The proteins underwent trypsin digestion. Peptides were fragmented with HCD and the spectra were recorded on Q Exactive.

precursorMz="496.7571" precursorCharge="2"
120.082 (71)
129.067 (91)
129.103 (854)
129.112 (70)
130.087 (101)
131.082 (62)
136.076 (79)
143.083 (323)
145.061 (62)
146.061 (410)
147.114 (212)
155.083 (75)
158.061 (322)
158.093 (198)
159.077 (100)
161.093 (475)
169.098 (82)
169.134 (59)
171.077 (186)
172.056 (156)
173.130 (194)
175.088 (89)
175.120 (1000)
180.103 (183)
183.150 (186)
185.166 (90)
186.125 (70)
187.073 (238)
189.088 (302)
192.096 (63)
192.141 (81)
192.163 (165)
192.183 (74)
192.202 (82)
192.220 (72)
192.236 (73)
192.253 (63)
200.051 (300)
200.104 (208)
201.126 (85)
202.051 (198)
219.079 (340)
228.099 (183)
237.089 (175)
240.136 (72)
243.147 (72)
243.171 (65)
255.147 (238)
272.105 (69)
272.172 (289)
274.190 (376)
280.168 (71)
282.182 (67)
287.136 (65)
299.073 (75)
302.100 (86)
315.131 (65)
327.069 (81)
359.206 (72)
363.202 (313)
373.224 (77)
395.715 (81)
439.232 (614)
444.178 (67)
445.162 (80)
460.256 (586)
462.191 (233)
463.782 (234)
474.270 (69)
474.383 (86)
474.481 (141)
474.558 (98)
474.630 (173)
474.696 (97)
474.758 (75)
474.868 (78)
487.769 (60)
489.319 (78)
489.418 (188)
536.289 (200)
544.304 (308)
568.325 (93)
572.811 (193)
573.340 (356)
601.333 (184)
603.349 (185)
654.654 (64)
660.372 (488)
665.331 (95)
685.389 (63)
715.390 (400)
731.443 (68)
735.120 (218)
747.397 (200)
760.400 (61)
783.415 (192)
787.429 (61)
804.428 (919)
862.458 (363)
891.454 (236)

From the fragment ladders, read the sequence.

The precursor is at m/z 496.7571, its charge is 2+, and its neutral mass is 991.500 Da.

y series, reading in from the C-terminus, initial value water plus a proton (19.018):
y1 175.120: +156.102 = R
y2 272.172: +97.052 = P
y3 373.224: +101.052 = T
y4 460.256: +87.032 = S
y5 573.340: +113.084 = L/I
y6 660.372: +87.032 = S
y7 747.397: +87.025 = S
y8 804.428: +57.031 = G
y9 891.454: +87.026 = S
How far from the last y ion to MH+? 101.05 = T

Answer: the peptide is TSGSSLSTPR, with calculated mass 991.493 Da. Note that the steps do not separate L from I.

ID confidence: 0.99
Explained peaks: 158.093 (y1-NH3); 161.093 (a2); 171.077 (b2-H2O); 175.120 (y1); 189.088 (b2); 228.099 (b3-H2O); 255.147 (y2-NH3); 272.172 (y2); 315.131 (b4-H2O); 373.224 (y3); 460.256 (y4); 573.340 (y5); 660.372 (y6); 747.397 (y7); 804.428 (y8); 891.454 (y9)